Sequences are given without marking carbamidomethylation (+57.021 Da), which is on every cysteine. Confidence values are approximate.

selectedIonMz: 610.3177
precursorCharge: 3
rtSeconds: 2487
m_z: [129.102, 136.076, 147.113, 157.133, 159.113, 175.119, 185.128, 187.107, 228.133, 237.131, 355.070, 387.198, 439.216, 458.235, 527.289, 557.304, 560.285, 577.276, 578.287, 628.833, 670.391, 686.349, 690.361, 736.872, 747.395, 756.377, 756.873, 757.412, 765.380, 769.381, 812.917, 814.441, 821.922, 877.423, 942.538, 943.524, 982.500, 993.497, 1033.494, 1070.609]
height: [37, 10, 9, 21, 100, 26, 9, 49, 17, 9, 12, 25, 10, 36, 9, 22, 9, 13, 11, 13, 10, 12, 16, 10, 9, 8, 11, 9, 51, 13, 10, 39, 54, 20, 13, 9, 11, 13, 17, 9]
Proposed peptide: SVLGTDADQKGSLVAPDR
Probability correct: 0.99
PTMs: none; Elemental formula: C76H129N23O29; Calculated mass: 1827.9327 Da; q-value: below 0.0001; Protein match: Alanine--tRNA ligase (A0A7M7QGL2); Location: 617-634; Observed mass: 1827.931 Da
Peaks accounted for:
mz,ion
159.11,a2
175.12,y1
187.11,b2
387.20,y3
458.24,y4
527.29,y10-NH3^2+
557.30,y5
628.83,y12^2+
670.39,y6
736.87,y14^2+
756.38,y15-H2O^2+
756.87,y15-NH3^2+
757.41,y7
765.38,y15^2+
812.92,y16-H2O^2+
814.44,y8
821.92,y16^2+
942.54,y9

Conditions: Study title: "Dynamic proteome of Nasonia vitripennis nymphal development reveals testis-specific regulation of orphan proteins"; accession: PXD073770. The analysed material came from Nasonia vitripennis. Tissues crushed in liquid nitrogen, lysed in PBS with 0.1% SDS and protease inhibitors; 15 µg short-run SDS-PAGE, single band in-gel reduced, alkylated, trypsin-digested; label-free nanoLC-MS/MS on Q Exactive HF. Protein digestion was performed with trypsin. Mass spectrometer used: Q Exactive HF.